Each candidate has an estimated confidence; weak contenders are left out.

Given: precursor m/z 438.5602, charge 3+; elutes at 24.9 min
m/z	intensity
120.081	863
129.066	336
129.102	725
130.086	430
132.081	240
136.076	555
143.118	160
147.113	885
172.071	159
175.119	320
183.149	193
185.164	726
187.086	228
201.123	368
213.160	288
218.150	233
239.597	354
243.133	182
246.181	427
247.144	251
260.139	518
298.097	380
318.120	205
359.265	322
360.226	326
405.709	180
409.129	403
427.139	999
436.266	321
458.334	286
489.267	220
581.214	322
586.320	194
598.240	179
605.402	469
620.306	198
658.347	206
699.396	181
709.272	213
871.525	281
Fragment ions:
mz,ion
147.113,y(1) +K
246.181,y(2) +V
359.265,y(3) +I
458.334,y(4) +V
605.402,y(5) +F
298.097,b(2) +HC[Carbamidomethyl]
427.139,b(3) +E
581.214,b(5) +PG
709.272,b(6) +Q
129.102,y(1)-H2O
130.086,y(1)-NH3
409.129,b(3)-H2O
185.164,int. VI-CO
213.160,int. VI
247.144,int. FV
360.226,int. FVI
120.081,imm(F)
Match: HC[Carbamidomethyl]EPGQFVIVK (prob. 0.99)
Modified residues: carbamidomethylation on C2 | Elemental formula: C59H92N16O16S | Monoisotopic mass: 1312.6598 Da | Intensity explained: 58% | Bonds covered: 8 of 10

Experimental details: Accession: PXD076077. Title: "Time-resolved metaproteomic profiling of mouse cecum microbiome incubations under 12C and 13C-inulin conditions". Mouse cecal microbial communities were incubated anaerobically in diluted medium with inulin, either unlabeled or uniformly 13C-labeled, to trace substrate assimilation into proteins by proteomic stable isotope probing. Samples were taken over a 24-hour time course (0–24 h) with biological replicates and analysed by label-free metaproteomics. Proteolytic enzyme: trypsin. Which instrument and fragmentation? Orbitrap Fusion and HCD.